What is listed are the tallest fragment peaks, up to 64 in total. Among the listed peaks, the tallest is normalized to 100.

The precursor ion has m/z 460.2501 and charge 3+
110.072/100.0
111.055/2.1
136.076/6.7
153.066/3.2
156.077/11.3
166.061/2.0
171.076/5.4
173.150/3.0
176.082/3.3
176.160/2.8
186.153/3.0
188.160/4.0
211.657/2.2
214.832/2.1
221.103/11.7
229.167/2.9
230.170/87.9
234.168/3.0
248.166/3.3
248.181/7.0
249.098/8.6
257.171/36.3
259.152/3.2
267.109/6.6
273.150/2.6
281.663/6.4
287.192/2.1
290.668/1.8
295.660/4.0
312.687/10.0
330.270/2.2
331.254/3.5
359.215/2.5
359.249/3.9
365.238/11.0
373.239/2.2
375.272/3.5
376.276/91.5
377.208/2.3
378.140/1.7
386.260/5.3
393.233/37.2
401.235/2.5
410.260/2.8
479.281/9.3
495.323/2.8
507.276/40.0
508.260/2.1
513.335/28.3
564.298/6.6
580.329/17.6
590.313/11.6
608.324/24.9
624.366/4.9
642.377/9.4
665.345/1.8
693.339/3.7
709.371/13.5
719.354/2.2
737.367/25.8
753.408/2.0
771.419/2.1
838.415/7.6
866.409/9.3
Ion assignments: y1 376.276, y2 513.335, y2++ 257.171, y3 642.377, y4 771.419, b1 393.233, b2 507.276, b3 608.324, b4 737.367, b5 866.409, y1-NH3 359.249, y2-H2O 495.323, y3-H2O 624.366, y3-H2O++ 312.687, y4-H2O 753.408, y4-H2O++ 377.208, b3-H2O 590.313, b4-H2O 719.354, a1 365.238, a2 479.281, a3 580.329, a4 709.371, a5 838.415, int(EH-H2O) 249.098, int(EH) 267.109, imm(H) 110.072, imm(Y) 136.076, tag ion 230.170
First choice: (tmt)-YNTEEHK(tmt) (prob. 99%)
Modifications: a TMT 6/10/11-plex tag on the N-terminus and a TMT 6/10/11-plex tag on K7 | Elemental formula: C55[13C]8H97N13[15N]2O19 | Intensity explained: 82% | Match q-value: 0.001

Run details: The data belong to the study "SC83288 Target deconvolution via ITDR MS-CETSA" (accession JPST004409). The sample comes from Plasmodium falciparum. Sample conditions: run type: fraction series; material: live cells; treatment: SC83288 dose series and vehicle (DMSO); thermal challenge temperature: 37 °C; TMT channels: 10-point SC83288 concentration range and DMSO; fraction: 8. The digestion used trypsin. Acquired on Q Exactive with HCD.